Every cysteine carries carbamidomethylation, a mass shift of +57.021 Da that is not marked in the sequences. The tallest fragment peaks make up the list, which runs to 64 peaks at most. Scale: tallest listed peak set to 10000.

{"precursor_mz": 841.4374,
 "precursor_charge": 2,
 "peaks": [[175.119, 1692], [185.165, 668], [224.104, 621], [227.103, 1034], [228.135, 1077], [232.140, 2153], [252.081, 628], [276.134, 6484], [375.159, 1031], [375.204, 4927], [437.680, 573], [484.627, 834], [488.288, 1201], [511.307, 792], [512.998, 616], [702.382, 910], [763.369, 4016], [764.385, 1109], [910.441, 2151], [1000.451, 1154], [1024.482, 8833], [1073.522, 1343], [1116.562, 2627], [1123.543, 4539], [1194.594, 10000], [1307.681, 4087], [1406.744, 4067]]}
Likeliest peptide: FQVIAVNFPAFTDGR - confident, 99%
Elemental formula: C79H116N20O21 | Precursor mass error: -1.3 ppm | Bonds covered: 9 of 14 | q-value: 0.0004 | Observed mass: 1680.860 Da
Fragment annotation: 175.119 y1 | 232.140 y2 | 763.369 y7 | 910.441 y8 | 1024.482 y9 | 1123.543 y10 | 1194.594 y11 | 1307.681 y12 | 1406.744 y13 | 276.134 b2 | 375.204 b3 | 488.288 b4 | 228.135 int(QV)

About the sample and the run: The sample analysed here came from Pseudomonas aeruginosa BWHPSA046. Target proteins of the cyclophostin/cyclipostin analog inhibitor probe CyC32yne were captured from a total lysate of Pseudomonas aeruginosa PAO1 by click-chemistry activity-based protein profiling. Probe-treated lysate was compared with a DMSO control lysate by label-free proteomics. Sample details: strain: PAO1; material: total cell lysate; extract: streptavidin enrichment of desthiobiotin-clicked proteins. Protease for the digest: trypsin. Acquisition instrument: Q Exactive Plus. Fragment peaks have been charge-reduced to 1+ wherever their charge could be determined.